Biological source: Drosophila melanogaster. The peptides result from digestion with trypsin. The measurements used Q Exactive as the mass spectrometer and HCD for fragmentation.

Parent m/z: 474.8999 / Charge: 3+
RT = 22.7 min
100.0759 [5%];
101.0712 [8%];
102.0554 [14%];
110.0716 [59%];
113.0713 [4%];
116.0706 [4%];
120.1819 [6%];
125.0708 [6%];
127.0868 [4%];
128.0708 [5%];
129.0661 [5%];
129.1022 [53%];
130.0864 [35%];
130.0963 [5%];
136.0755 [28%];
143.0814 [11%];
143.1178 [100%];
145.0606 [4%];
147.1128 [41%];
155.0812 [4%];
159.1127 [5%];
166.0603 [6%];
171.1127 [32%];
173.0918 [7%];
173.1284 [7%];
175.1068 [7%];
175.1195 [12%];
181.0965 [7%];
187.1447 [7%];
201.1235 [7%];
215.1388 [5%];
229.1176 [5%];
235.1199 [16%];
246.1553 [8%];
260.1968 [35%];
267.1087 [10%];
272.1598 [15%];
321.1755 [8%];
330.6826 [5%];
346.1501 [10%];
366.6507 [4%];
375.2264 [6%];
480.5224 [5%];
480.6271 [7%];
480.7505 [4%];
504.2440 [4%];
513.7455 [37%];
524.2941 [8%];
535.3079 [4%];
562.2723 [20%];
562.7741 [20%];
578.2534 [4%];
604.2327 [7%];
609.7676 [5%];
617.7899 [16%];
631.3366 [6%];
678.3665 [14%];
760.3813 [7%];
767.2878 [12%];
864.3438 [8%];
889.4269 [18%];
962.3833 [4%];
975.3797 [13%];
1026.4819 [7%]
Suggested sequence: AVEPHEEQQDLK
Conf.: 0.99
Modifications: none
Calculated monoisotopic mass: 1421.6787 Da
Precursor mass error: -0.6 ppm
Explained intensity: 66%
Bonds covered: 9 of 11
Protein: Rabconnectin-3B, isoform A (Rbcn-3B, Q9W543)
Location: 800-811
Annotation: {"101.07": "immonium Q", "102.06": "immonium E", "110.07": "immonium H", "129.10": "y1-H2O", "130.09": "y1-NH3", "143.12": "a2", "147.11": "y1", "171.11": "b2", "201.12": "internal-VE-CO", "229.12": "internal-VE", "235.12": "internal-PH", "260.20": "y2", "267.11": "internal-HE", "272.16": "a3", "375.23": "y3", "513.75": "y8++", "562.27": "y9++", "562.77": "y9++ M+1", "617.79": "y10-H2O++", "631.34": "y5", "760.38": "y6", "889.43": "y7", "1026.48": "y8"}